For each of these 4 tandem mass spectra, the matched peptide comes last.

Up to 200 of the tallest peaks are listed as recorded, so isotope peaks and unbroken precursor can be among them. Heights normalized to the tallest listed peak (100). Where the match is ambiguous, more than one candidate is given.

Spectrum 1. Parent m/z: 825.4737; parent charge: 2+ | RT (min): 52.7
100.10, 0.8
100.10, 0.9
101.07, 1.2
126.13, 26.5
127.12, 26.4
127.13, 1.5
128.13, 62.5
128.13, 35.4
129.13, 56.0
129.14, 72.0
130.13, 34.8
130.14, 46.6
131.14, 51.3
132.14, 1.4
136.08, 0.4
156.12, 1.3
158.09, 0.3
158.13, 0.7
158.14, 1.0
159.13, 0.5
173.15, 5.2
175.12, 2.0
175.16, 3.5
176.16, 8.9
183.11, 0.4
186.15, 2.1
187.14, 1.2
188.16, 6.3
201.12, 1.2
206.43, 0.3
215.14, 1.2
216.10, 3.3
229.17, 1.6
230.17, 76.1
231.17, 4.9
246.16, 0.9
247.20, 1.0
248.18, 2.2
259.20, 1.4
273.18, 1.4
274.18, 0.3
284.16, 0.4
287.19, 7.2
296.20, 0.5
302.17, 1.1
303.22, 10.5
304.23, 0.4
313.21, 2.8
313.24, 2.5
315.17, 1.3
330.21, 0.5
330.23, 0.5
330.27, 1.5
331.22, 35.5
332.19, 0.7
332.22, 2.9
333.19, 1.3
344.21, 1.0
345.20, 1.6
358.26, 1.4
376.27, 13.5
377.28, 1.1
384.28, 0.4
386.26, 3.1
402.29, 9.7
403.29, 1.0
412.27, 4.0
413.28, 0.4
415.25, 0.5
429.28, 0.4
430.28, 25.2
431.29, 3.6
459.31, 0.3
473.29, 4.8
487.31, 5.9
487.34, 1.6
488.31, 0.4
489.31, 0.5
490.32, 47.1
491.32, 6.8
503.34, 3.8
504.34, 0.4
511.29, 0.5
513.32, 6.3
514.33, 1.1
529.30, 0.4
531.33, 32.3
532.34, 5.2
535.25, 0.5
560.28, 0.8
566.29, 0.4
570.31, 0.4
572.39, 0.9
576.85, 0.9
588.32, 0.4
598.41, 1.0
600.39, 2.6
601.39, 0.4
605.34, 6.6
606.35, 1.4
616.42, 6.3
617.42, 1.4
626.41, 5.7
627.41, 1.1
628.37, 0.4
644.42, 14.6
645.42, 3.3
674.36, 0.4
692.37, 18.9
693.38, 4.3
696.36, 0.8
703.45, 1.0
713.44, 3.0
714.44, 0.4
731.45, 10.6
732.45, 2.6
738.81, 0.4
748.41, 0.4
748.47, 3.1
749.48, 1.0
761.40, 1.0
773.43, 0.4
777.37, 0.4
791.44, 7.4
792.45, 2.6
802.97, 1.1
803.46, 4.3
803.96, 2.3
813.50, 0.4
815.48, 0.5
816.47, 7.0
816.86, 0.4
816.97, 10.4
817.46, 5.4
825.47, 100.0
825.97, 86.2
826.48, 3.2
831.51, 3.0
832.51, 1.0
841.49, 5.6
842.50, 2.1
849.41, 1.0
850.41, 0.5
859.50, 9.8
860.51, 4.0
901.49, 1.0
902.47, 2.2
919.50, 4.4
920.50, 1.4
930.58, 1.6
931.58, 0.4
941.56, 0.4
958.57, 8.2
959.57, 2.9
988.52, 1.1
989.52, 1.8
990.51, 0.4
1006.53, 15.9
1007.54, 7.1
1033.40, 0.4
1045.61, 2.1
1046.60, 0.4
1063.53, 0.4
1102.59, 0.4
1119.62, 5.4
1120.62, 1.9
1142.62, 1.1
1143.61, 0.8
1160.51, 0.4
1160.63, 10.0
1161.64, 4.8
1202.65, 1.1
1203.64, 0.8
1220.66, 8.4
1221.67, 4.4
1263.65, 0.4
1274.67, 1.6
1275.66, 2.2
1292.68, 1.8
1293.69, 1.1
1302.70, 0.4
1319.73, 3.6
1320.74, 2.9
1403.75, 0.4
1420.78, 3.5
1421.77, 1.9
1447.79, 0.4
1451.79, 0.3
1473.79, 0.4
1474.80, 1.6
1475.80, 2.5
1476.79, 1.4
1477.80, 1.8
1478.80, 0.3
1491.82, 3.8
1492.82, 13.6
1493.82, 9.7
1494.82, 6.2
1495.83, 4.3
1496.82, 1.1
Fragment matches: 376.27 y1 +K[TMT6plex], 490.32 y2 +N, 605.34 y3 +D, 692.37 y4 +S, 791.44 y5 +V, 919.50 y6 +Q, 1006.53 y7 +S, 1119.62 y8 +I, 1220.66 y9 +T, 1319.73 y10 +V, 331.22 b1 +[TMT6plex]-T, 430.28 b2 +V, 531.33 b3 +T, 644.42 b4 +I, 731.45 b5 +S, 859.50 b6 +Q, 958.57 b7 +V, 1045.61 b8 +S, 1160.63 b9 +D, 1274.67 b10 +N, 358.26 y1-H2O, 473.29 y2-NH3, 588.32 y3-NH3, 674.36 y4-H2O, 773.43 y5-H2O, 901.49 y6-H2O, 902.47 y6-NH3, 988.52 y7-H2O, 989.52 y7-NH3, 1102.59 y8-NH3, 1202.65 y9-H2O, 1203.64 y9-NH3, 1302.70 y10-NH3, 412.27 b2-H2O, 513.32 b3-H2O, 626.41 b4-H2O, 713.44 b5-H2O, 841.49 b6-H2O, 1142.62 b9-H2O, 303.22 a1, 402.29 a2, 503.34 a3, 616.42 a4, 703.45 a5, 831.51 a6, 930.58 a7, 816.47 precursor-H2O++, 816.97 precursor-NH3++, 825.47 precursor++, 183.11 internal VT-H2O, 187.14 internal TI-CO, 201.12 internal VT, 215.14 internal TI, 216.10 internal SQ, 284.16 internal TIS-H2O, 302.17 internal TIS, 315.17 internal SQV, 101.07 imm Q, 230.17 cleaved tag, 126.13 tag reporter, 127.12 tag reporter, 127.13 tag reporter, 128.13 tag reporter, 128.13 tag reporter, 129.13 tag reporter, 129.14 tag reporter, 130.13 tag reporter, 130.14 tag reporter, 131.14 tag reporter, 132.14 tag reporter isotope, 231.17 cleaved tag isotope, 304.23 a1 isotope, 332.22 b1 isotope, 377.28 y1 isotope, 403.29 a2 isotope, 413.28 b2-H2O isotope, 431.29 b2 isotope, 491.32 y2 isotope, 504.34 a3 isotope, 514.33 b3-H2O isotope, 532.34 b3 isotope, 606.35 y3 isotope, 617.42 a4 isotope, 627.41 b4-H2O isotope, 645.42 b4 isotope, 693.38 y4 isotope, 714.44 b5-H2O isotope, 732.45 b5 isotope, 792.45 y5 isotope, 817.46 precursor-NH3++ isotope, 825.97 precursor++ isotope, 826.48 precursor++ 2nd isotope, 832.51 a6 isotope, 842.50 b6-H2O isotope, 860.51 b6 isotope, 920.50 y6 isotope, 931.58 a7 isotope, 959.57 b7 isotope, 990.51 y7-NH3 isotope, 1007.54 y7 isotope, 1046.60 b8 isotope, 1120.62 y8 isotope, 1143.61 b9-H2O isotope, 1161.64 b9 isotope, 1221.67 y9 isotope, 1320.74 y10 isotope
Candidates:
* [TMT6plex]-TVTISQVSDNK[TMT6plex] [confident]

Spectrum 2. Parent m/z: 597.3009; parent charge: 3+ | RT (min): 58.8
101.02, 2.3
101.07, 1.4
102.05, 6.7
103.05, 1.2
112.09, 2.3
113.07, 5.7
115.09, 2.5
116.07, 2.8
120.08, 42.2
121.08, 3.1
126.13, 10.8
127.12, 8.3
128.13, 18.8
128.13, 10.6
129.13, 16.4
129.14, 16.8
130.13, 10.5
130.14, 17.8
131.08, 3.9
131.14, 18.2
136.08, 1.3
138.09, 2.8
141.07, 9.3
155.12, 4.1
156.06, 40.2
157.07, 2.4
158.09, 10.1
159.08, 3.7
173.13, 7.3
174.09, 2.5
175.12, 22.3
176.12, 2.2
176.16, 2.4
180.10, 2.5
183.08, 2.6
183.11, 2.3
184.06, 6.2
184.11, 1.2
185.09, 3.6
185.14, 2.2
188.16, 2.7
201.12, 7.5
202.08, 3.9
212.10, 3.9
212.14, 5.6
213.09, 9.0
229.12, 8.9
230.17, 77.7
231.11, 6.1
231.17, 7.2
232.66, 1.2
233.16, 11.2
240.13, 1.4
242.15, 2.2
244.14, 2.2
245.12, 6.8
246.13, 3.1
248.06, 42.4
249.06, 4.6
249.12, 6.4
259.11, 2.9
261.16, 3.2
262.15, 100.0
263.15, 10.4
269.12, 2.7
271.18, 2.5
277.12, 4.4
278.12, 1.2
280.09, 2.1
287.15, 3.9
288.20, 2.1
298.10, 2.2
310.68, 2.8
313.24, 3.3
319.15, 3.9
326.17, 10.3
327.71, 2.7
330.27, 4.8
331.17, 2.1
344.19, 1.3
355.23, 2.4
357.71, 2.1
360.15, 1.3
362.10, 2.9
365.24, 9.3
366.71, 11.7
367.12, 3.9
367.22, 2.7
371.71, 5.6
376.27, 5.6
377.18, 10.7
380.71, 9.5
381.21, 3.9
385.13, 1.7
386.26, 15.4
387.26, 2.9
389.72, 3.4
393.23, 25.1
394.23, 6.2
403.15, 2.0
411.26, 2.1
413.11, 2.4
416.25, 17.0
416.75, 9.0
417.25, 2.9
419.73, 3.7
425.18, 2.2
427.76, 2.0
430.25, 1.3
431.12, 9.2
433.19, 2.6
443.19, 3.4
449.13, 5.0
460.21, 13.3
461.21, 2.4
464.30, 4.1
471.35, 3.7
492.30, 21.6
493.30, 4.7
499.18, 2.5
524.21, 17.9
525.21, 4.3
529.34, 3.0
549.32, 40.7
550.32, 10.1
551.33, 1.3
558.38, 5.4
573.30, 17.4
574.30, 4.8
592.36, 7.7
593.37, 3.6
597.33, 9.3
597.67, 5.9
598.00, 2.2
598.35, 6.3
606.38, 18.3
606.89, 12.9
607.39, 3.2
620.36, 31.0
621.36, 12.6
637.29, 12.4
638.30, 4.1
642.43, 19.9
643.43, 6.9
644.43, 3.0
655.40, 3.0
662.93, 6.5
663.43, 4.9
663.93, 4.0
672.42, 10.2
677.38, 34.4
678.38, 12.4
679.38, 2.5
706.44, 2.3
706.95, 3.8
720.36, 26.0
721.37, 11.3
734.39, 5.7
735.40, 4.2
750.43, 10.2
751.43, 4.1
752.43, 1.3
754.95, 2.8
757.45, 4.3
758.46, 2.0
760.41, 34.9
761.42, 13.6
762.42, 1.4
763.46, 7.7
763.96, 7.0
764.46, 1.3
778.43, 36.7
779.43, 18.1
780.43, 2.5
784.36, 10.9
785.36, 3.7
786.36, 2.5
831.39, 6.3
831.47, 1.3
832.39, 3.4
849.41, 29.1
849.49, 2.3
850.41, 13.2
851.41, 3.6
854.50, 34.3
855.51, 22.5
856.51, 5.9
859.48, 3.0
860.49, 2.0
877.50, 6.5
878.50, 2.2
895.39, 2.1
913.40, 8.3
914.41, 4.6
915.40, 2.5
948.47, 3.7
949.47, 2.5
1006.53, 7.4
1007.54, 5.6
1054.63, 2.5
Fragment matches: 175.12 y1 +R, 262.15 y2 +S, 377.18 y3 +D, 524.21 y4 +M[Oxidation], 637.29 y5 +I, 319.15 y5++, 784.36 y6 +F, 913.40 y7 +E, 393.23 b1 +[TMT6plex]-Y, 492.30 b2 +V, 549.32 b3 +G, 620.36 b4 +A, 677.38 b5 +G, 778.43 b6 +T, 877.50 b7 +V, 1006.53 b8 +E, 158.09 y1-NH3, 244.14 y2-H2O, 245.12 y2-NH3, 360.15 y3-NH3, 460.21 y4-CH4SO, 573.30 y5-CH4SO, 287.15 y5-CH4SO++, 720.36 y6-CH4SO, 849.41 y7-CH4SO, 895.39 y7-H2O, 948.47 y8-CH4SO, 760.41 b6-H2O, 859.48 b7-H2O, 365.24 a1, 464.30 a2, 592.36 a4, 750.43 a6, 131.08 internal GT-CO, 141.07 internal GT-H2O, 159.08 internal GT, 173.13 internal TV-CO, 183.11 internal TV-H2O, 201.12 internal TV, 229.12 internal VE, 233.16 internal FI-CO, 249.12 internal EF-CO, 259.11 internal EF-H2O, 261.16 internal FI, 277.12 internal EF, 102.05 imm E, 112.09 imm R-NH3, 120.08 imm F, 136.08 imm Y, 230.17 cleaved tag, 126.13 tag reporter, 127.12 tag reporter, 128.13 tag reporter, 128.13 tag reporter, 129.13 tag reporter, 129.14 tag reporter, 130.13 tag reporter, 130.14 tag reporter, 131.14 tag reporter, 121.08 imm F isotope, 176.12 y1 isotope, 231.17 cleaved tag isotope, 263.15 y2 isotope, 278.12 internal EF isotope, 394.23 b1 isotope, 461.21 y4-CH4SO isotope, 493.30 b2 isotope, 525.21 y4 isotope, 550.32 b3 isotope, 551.33 b3 2nd isotope, 574.30 y5-CH4SO isotope, 593.37 a4 isotope, 621.36 b4 isotope, 638.30 y5 isotope, 678.38 b5 isotope, 679.38 b5 2nd isotope, 721.37 y6-CH4SO isotope, 751.43 a6 isotope, 752.43 a6 2nd isotope, 761.42 b6-H2O isotope, 762.42 b6-H2O 2nd isotope, 779.43 b6 isotope, 780.43 b6 2nd isotope, 785.36 y6 isotope, 850.41 y7-CH4SO isotope, 851.41 y7-CH4SO 2nd isotope, 860.49 b7-H2O isotope, 878.50 b7 isotope, 914.41 y7 isotope, 949.47 y8-CH4SO isotope, 1007.54 b8 isotope
Candidates:
* [TMT6plex]-YVGAGTVEFIM[Oxidation]DSR [confident]

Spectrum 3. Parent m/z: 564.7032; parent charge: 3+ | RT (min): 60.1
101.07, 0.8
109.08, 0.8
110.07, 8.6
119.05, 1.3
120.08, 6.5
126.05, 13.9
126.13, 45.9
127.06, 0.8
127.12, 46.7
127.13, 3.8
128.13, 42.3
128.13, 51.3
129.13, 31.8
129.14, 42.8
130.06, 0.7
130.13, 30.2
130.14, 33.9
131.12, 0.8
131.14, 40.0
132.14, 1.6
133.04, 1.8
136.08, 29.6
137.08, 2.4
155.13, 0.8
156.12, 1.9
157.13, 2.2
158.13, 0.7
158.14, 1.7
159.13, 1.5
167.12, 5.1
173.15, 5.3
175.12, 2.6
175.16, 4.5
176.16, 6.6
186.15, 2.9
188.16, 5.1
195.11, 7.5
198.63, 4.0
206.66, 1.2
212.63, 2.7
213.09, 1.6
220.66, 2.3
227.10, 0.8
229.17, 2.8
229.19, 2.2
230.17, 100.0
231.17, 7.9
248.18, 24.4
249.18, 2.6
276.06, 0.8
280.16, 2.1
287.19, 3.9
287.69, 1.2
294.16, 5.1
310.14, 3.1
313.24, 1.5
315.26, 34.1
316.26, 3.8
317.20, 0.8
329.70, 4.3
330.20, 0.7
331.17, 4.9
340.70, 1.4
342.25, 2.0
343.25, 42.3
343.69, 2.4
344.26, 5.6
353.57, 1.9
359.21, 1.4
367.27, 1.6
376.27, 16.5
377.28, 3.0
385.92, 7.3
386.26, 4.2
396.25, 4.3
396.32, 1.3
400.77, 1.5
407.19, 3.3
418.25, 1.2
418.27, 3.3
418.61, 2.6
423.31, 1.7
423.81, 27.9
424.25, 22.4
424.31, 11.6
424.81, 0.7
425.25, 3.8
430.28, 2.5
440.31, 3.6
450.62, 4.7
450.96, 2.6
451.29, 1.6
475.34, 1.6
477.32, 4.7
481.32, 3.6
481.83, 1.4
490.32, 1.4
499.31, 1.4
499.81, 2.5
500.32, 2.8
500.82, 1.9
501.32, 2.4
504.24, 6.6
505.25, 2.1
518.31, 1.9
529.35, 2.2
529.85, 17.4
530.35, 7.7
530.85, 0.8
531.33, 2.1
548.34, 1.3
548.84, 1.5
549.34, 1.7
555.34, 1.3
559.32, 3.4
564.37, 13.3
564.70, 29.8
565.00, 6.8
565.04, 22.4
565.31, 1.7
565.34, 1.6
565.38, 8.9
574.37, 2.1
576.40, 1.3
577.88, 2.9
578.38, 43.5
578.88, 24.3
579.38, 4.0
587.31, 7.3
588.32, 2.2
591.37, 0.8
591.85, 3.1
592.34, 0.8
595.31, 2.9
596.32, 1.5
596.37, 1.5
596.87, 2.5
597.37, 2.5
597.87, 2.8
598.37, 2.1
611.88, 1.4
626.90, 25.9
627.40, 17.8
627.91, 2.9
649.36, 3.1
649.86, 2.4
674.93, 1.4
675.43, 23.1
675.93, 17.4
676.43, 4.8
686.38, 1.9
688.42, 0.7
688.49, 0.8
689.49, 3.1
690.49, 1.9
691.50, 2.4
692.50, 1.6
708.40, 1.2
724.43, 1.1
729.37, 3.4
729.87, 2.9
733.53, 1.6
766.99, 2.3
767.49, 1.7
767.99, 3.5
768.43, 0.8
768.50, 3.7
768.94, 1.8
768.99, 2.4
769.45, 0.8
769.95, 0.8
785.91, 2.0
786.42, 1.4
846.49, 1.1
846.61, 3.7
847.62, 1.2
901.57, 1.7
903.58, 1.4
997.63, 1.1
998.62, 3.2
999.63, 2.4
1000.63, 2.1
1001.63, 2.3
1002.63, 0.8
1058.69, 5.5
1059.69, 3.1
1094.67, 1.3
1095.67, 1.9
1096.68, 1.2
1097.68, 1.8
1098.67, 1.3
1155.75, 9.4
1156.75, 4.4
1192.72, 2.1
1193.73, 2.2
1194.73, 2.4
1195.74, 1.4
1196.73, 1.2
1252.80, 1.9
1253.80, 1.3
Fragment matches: 376.27 y1 +K[TMT6plex], 733.53 y2 +K[TMT6plex], 367.27 y2++, 846.61 y3 +I, 423.81 y3++, 481.32 y4++ +D, 1058.69 y5 +P, 529.85 y5++, 1155.75 y6 +P, 578.38 y6++, 385.92 y6+++, 1252.80 y7 +P, 626.90 y7++, 418.27 y7+++, 675.43 y8++ +P, 450.62 y8+++, 343.25 b1 +[TMT6plex]-L, 440.31 b2 +P, 846.49 b6, 315.26 a1, 564.70 precursor+++, 310.14 internal PPD, 407.19 internal PPPD, 504.24 internal PPPPD, 230.17 cleaved tag, 126.13 tag reporter, 127.12 tag reporter, 127.13 tag reporter, 128.13 tag reporter, 128.13 tag reporter, 129.13 tag reporter, 129.14 tag reporter, 130.13 tag reporter, 130.14 tag reporter, 131.14 tag reporter, 132.14 tag reporter isotope, 231.17 cleaved tag isotope, 316.26 a1 isotope, 344.26 b1 isotope, 377.28 y1 isotope, 386.26 y6+++ isotope, 418.61 y7+++ isotope, 424.31 y3++ isotope, 424.81 y3++ 2nd isotope, 450.96 y8+++ isotope, 451.29 y8+++ 2nd isotope, 481.83 y4++ isotope, 505.25 internal PPPPD isotope, 530.35 y5++ isotope, 530.85 y5++ 2nd isotope, 565.04 precursor+++ isotope, 565.38 precursor+++ 2nd isotope, 578.88 y6++ isotope, 579.38 y6++ 2nd isotope, 627.40 y7++ isotope, 627.91 y7++ 2nd isotope, 675.93 y8++ isotope, 676.43 y8++ 2nd isotope, 847.62 y3 isotope, 1059.69 y5 isotope, 1156.75 y6 isotope, 1253.80 y7 isotope
Candidates:
* [TMT6plex]-LPPPPDIK[TMT6plex]K[TMT6plex] [confident]

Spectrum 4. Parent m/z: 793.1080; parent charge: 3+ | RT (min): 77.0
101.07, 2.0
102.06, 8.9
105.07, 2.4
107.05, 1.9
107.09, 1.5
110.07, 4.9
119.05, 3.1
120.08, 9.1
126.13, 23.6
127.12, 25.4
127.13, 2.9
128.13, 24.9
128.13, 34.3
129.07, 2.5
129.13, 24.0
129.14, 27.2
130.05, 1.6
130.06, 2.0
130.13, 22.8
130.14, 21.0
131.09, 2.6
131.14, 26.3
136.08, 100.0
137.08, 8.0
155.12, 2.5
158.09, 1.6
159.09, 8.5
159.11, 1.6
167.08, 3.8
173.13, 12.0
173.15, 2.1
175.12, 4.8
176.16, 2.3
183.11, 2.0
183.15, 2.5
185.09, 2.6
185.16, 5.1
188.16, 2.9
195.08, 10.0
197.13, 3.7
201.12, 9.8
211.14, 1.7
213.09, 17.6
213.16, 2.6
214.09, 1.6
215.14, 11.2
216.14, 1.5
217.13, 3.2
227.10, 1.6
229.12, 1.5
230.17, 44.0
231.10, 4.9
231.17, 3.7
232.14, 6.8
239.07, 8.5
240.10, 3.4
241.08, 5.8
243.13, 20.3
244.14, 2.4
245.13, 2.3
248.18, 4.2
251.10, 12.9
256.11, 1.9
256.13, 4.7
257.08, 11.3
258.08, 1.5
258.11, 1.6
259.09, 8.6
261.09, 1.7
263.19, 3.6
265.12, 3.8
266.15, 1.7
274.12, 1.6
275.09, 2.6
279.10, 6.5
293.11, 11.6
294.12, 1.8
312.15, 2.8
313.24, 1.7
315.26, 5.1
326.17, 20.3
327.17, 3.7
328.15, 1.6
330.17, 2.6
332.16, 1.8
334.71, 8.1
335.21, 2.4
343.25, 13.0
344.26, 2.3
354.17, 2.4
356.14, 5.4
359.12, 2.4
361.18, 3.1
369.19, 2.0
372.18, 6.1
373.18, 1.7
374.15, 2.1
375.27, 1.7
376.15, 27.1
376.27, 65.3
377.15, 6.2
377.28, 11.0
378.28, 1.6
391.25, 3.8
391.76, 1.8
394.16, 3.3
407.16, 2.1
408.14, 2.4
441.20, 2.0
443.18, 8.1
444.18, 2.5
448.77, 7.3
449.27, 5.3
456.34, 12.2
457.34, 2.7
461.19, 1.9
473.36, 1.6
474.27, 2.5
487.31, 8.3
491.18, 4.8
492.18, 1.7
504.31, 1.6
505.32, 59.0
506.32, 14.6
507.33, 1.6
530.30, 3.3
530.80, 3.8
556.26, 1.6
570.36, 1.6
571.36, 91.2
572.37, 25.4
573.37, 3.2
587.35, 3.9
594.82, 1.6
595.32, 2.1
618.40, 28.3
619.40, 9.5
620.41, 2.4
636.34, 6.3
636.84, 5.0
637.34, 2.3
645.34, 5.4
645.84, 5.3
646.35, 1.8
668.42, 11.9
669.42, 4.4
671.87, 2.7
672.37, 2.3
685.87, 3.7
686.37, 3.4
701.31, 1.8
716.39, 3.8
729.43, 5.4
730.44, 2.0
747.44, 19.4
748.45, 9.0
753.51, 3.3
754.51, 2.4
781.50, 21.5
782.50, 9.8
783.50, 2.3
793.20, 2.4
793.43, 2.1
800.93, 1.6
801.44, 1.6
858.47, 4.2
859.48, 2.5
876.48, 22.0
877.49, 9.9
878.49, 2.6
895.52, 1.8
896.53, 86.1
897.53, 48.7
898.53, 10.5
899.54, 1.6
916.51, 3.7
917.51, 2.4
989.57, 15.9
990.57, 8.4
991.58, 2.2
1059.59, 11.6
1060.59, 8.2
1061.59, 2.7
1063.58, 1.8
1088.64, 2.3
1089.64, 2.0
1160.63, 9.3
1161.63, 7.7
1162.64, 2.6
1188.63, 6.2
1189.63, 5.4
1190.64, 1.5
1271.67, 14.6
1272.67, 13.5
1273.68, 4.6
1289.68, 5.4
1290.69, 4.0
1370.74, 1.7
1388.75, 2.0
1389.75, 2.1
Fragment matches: 376.27 y1 +K[TMT6plex], 505.32 y2 +E, 618.40 y3 +L, 747.44 y4 +E, 876.48 y5 +E, 989.57 y6 +I, 1088.64 y7 +V, 343.25 b1 +[TMT6plex]-L, 456.34 b2 +L, 571.36 b3 +D, 668.42 b4 +P, 781.50 b5 +L, 896.53 b6 +D, 1059.59 b7 +Y, 1188.63 b8 +E, 1289.68 b9 +T, 1388.75 b10 +V, 487.31 y2-H2O, 729.43 y4-H2O, 858.47 y5-H2O, 1271.67 b9-H2O, 1370.74 b10-H2O, 315.26 a1, 753.51 a5, 1160.63 a8, 173.13 internal TV-CO, 183.11 internal TV-H2O, 183.15 internal PL-CO, 185.09 internal DP-CO, 185.16 internal VI-CO, 201.12 internal TV, 211.14 internal PL, 213.09 internal DP, 213.16 internal VI, 215.14 internal IE-CO, 229.12 internal LD, 231.10 internal ET, 241.08 internal EE-H2O, 243.13 internal IE, 251.10 internal DY-CO, 259.09 internal EE, 265.12 internal YE-CO, 279.10 internal DY, 293.11 internal YE, 312.15 internal ETV-H2O, 326.17 internal LDP, 330.17 internal ETV, 354.17 internal IEE-H2O, 372.18 internal IEE, 376.15 internal YET-H2O, 394.16 internal YET, 408.14 internal DYE, 441.20 internal DPLD, 102.06 imm E, 136.08 imm Y, 230.17 cleaved tag, 126.13 tag reporter, 127.12 tag reporter, 127.13 tag reporter, 128.13 tag reporter, 128.13 tag reporter, 129.13 tag reporter, 129.14 tag reporter, 130.13 tag reporter, 130.14 tag reporter, 131.14 tag reporter, 137.08 imm Y isotope, 214.09 internal DP isotope, 216.14 internal IE-CO isotope, 231.17 cleaved tag isotope, 244.14 internal IE isotope, 294.12 internal YE isotope, 327.17 internal LDP isotope, 344.26 b1 isotope, 373.18 internal IEE isotope, 377.15 internal YET-H2O isotope, 377.28 y1 isotope, 378.28 y1 2nd isotope, 457.34 b2 isotope, 506.32 y2 isotope, 507.33 y2 2nd isotope, 572.37 b3 isotope, 573.37 b3 2nd isotope, 619.40 y3 isotope, 620.41 y3 2nd isotope, 669.42 b4 isotope, 730.44 y4-H2O isotope, 748.45 y4 isotope, 754.51 a5 isotope, 782.50 b5 isotope, 783.50 b5 2nd isotope, 859.48 y5-H2O isotope, 877.49 y5 isotope, 878.49 y5 2nd isotope, 897.53 b6 isotope, 898.53 b6 2nd isotope, 899.54 b6 3rd isotope, 990.57 y6 isotope, 991.58 y6 2nd isotope, 1060.59 b7 isotope, 1061.59 b7 2nd isotope, 1089.64 y7 isotope, 1161.63 a8 isotope, 1162.64 a8 2nd isotope, 1189.63 b8 isotope, 1190.64 b8 2nd isotope, 1272.67 b9-H2O isotope, 1273.68 b9-H2O 2nd isotope, 1290.69 b9 isotope, 1389.75 b10 isotope
Candidates:
* [TMT6plex]-LLDPLDYETVIEELEK[TMT6plex] [confident]

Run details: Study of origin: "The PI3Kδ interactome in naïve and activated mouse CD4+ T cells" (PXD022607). Sample from Mus musculus. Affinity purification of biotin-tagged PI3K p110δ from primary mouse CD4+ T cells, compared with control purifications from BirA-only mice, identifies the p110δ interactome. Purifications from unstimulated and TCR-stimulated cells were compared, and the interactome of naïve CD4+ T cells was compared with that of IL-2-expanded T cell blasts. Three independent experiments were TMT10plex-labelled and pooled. Sample details: material: CD4+ T cell blasts; extract: streptavidin affinity purification; mixed: p110δ-AviTag vs control pull-down, unstimulated vs TCR-stimulated. The digest was prepared with trypsin. Peptides were fragmented with HCD and the spectra were recorded on Q Exactive Plus.